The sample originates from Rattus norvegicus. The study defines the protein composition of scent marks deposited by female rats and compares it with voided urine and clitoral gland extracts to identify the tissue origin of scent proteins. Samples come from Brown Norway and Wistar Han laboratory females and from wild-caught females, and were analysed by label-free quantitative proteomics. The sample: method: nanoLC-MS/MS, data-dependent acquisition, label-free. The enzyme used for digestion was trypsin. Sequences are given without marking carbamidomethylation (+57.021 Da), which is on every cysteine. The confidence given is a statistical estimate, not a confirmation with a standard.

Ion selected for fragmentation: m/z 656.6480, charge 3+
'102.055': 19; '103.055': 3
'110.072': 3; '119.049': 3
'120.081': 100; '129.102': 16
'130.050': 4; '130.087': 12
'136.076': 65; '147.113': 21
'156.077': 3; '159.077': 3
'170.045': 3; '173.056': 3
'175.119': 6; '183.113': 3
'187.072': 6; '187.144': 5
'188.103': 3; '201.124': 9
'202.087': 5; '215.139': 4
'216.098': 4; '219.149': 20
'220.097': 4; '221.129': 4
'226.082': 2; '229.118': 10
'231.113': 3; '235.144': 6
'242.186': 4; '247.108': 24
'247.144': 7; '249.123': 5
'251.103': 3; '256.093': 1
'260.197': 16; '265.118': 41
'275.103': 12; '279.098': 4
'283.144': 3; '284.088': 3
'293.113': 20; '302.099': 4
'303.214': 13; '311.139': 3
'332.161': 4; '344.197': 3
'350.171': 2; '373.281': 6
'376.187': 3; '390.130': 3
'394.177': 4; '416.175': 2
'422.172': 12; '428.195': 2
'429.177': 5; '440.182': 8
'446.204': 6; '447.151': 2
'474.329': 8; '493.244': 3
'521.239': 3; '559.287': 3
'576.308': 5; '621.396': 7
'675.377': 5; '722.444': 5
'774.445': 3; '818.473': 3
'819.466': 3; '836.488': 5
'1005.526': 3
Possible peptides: {"EYFVEYDGENTFTILK": "99%"}
Mods: none
Elemental formula: C92H130N18O30
Share of listed intensity explained: 80%
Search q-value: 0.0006
Neutral mass: 1966.922 Da
Specificity: one end was not made by the enzyme
Stretches of unproven order: E1-Y2, V4-E9
What each peak is: 120.08 -> F immonium | 136.08 -> Y immonium | 265.12 -> a2 | 147.11 -> y1 | 219.15 -> internal-FV-28 | 293.11 -> b2 | 102.06 -> a1 | 260.20 -> y2 | 129.10 -> y1-18 | 422.17 -> b3-18 | 130.09 -> y1-17 | 275.10 -> b2-18 | 229.12 -> internal-VE | 201.12 -> internal-VE-28 | 474.33 -> y4 | 440.18 -> b3 | 247.14 -> internal-FV | 621.40 -> y5 | 373.28 -> y3 | 187.07 -> internal-GE | 722.44 -> y6 | 187.14 -> y3^2+ | 836.49 -> y7 | 249.12 -> internal-TF | 215.14 -> internal-TI | 216.10 -> internal-NT | 302.10 -> internal-DGE | 332.16 -> internal-TFT-18 | 242.19 -> y2-18 | 221.13 -> internal-TF-28 | 279.10 -> internal-YD | 521.24 -> b4-18 | 251.10 -> internal-YD-28 | 231.11 -> internal-TF-18 | 311.14 -> internal-YF | 283.14 -> internal-YF-28 | 173.06 -> internal-DG | 1005.53 -> y9-17 | 819.47 -> y7-17 | 376.19 -> internal-FVE | 284.09 -> internal-DGE-18 | 159.08 -> internal-GE-28 | 818.47 -> y7-18 | 188.10 -> internal-NT-28 | 350.17 -> internal-TFT